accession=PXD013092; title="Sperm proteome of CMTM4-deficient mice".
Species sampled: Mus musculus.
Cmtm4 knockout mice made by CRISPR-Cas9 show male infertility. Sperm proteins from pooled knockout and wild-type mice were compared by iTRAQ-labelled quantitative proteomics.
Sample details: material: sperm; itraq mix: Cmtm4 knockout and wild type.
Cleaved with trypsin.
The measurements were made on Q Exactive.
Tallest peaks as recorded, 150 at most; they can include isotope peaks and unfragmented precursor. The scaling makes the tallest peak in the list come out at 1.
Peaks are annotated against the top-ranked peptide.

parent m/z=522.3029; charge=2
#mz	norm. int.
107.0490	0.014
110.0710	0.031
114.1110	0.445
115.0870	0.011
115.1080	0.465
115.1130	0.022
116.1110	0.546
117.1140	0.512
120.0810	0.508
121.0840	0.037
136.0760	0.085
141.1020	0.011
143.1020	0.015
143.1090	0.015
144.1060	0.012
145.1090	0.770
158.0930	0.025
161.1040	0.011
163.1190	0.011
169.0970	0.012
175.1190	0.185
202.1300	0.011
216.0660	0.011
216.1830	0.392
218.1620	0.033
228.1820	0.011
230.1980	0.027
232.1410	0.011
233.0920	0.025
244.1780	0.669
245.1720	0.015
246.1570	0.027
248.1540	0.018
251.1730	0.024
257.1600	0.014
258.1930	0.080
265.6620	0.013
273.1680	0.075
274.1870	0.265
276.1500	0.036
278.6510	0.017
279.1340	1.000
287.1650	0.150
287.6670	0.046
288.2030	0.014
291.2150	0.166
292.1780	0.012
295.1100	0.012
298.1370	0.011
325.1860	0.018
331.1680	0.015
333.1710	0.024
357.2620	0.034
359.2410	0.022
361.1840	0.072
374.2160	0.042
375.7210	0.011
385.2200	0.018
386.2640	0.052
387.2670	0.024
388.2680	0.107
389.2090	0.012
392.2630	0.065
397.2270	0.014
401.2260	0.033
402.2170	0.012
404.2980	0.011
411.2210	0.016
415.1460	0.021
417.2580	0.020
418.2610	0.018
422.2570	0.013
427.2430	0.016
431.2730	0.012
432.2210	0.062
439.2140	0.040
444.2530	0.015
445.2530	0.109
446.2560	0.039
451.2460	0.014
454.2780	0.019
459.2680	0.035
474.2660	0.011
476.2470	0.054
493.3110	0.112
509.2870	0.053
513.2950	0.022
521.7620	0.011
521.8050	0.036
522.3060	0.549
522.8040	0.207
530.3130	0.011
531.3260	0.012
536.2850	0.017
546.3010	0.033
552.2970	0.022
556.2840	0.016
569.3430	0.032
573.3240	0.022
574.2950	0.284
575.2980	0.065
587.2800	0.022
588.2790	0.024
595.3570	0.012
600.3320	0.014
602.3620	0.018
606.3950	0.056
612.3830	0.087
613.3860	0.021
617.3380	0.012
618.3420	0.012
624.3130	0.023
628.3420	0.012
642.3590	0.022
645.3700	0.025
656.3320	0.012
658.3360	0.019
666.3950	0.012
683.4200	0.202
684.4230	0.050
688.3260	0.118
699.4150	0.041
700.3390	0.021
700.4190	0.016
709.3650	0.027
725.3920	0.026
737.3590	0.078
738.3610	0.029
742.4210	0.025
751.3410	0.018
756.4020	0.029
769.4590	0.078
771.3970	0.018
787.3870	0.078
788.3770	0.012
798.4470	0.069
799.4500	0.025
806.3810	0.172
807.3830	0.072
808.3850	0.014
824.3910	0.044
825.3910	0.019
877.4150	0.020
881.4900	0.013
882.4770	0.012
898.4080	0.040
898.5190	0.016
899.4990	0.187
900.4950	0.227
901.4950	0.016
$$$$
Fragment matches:
y1: 175.1190
y2: 288.2030
y5: 612.3830
y6: 683.4200
y7: 798.4470
b1: 246.1570
b2: 361.1840
b3: 432.2210
b5: 642.3590
b6: 756.4020
y1-NH3: 158.0930
y3-NH3: 385.2200
y5-NH3: 595.3570
y6-NH3: 666.3950
a1: 218.1620
parent-H2O^2: 513.2950
parent^2: 522.3060
tag ion: 145.1090
tag reporter: 114.1110
tag reporter: 115.1080
tag reporter: 115.1130
tag reporter: 116.1110
tag reporter: 117.1140
parent^2 isotope: 522.8040
y5 isotope: 613.3860
y6 isotope: 684.4230
y7 isotope: 799.4500
What it could be:
1. (+144.10)-TDAPLNIR [90%]
Formula: C42[13C]3H78N13[15N]O14
Calculated monoisotopic mass: 1042.5893 Da
Precursor error: +1.9 ppm
Species: Mus musculus
Precursor neutral mass: 1042.591 Da